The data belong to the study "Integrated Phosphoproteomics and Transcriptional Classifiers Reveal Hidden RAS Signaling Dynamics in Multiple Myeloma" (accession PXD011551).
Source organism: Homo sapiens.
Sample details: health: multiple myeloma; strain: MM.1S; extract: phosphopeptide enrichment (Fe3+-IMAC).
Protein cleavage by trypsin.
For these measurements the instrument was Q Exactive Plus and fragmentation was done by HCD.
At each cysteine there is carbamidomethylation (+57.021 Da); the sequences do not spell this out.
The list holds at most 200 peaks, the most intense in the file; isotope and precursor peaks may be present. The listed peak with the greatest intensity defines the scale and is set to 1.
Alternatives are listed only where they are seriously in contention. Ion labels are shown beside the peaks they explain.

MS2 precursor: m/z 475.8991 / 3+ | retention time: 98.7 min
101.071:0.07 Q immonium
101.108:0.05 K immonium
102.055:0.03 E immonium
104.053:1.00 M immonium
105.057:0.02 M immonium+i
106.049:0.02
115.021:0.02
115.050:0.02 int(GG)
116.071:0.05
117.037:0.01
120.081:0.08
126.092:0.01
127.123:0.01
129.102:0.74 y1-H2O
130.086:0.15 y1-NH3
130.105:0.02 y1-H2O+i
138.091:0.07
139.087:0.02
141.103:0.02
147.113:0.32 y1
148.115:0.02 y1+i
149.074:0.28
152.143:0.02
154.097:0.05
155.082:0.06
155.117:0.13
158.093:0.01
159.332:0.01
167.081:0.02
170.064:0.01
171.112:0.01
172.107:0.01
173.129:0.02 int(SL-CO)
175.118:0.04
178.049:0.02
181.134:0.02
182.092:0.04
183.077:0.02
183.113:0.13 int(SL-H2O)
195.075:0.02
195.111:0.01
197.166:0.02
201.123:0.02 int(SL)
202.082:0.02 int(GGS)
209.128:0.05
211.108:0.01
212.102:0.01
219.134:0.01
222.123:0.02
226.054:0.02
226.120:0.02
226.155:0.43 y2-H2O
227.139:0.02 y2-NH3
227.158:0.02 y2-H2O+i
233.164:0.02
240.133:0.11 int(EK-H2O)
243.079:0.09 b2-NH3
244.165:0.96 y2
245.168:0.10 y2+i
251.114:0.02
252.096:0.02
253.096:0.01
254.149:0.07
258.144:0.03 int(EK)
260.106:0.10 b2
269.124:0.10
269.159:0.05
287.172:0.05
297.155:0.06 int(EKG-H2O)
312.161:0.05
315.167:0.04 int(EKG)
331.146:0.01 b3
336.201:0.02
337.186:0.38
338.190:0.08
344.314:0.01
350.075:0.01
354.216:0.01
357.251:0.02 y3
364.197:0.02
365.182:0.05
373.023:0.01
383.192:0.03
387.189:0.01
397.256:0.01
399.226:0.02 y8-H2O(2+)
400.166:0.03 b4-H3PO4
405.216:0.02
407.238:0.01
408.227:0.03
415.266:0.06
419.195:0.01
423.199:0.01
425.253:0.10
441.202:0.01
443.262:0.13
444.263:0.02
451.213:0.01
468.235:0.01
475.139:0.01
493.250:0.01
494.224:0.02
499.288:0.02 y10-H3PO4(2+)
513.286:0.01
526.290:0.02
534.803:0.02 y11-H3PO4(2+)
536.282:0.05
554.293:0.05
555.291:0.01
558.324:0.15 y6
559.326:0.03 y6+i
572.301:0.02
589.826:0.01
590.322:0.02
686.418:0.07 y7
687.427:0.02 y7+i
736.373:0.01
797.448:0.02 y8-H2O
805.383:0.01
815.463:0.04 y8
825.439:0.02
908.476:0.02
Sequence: MQAS[+79.9663]IEKGGSLPK (prob. 0.99)
Monoisotopic mass: 1424.6735 Da; Explained intensity: 62%; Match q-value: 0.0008; From protein: Nucleophosmin (NPM1, P06748); Position in protein: 251-263; Neutral mass: 1424.675 Da; Residues whose order the peaks leave open: M1-Q2, S4-I5, G8-S10